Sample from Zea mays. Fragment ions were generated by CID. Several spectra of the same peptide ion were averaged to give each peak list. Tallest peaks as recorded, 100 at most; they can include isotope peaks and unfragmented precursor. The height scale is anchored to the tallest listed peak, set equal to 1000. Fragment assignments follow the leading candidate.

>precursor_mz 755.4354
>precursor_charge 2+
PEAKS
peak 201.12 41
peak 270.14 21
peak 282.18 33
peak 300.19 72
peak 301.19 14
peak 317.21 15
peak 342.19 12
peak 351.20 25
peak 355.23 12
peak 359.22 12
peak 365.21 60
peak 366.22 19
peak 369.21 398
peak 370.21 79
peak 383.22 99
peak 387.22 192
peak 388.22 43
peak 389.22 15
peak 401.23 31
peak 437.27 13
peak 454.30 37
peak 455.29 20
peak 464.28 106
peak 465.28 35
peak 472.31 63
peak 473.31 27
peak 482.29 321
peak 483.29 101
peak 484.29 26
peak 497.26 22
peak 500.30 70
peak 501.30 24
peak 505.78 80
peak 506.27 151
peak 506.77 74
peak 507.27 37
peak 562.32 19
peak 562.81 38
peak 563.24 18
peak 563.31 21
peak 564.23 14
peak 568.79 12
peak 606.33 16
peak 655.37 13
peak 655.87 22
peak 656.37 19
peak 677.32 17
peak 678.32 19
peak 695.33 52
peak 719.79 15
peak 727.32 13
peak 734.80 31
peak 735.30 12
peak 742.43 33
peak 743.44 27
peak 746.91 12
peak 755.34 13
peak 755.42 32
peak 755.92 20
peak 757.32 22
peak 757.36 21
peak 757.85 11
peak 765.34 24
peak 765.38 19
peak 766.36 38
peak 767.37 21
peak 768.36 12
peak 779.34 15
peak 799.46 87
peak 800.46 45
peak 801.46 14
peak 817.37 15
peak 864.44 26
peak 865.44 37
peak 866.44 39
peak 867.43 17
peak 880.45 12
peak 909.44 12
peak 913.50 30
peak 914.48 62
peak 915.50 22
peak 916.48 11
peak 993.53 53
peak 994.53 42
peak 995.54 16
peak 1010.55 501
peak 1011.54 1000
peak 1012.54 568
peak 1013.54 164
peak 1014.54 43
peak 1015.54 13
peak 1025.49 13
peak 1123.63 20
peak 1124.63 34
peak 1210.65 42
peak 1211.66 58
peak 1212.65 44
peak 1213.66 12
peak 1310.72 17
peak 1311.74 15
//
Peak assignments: 201.12 b2, 282.18 b3-H2O, 300.19 b3, 301.19 b3 M+1, 317.21 y3, 359.22 a4, 369.21 b4-H2O, 370.21 b4-H2O M+1, 387.22 b4, 388.22 b4 M+1, 389.22 b4 M+2, 472.31 a5, 473.31 a5 M+1, 482.29 b5-H2O, 483.29 b5-H2O M+1, 484.29 b5-H2O M+2, 497.26 y10-NH3++, 500.30 b5, 501.30 b5 M+1, 505.78 y10++, 562.32 y11++, 655.37 y13++, 742.43 y7, 743.44 y7 M+1, 746.91 precursor-NH3++, 755.42 precursor++, 755.92 precursor++ M+1, 799.46 y8, 800.46 y8 M+1, 801.46 y8 M+2, 913.50 y9, 993.53 y10-NH3, 994.53 y10-NH3 M+1, 995.54 y10-NH3 M+2, 1010.55 y10, 1123.63 y11, 1210.65 y12, 1211.66 y12 M+1, 1212.65 y12 M+2, 1213.66 y12 M+3
Putative peptide: TVVSIPNGPSQLAVK
Match confidence: 0.99
Elemental formula: C67H116N18O21
Order not fixed by the main ion series: T1-V2, P9-L12, A13-K15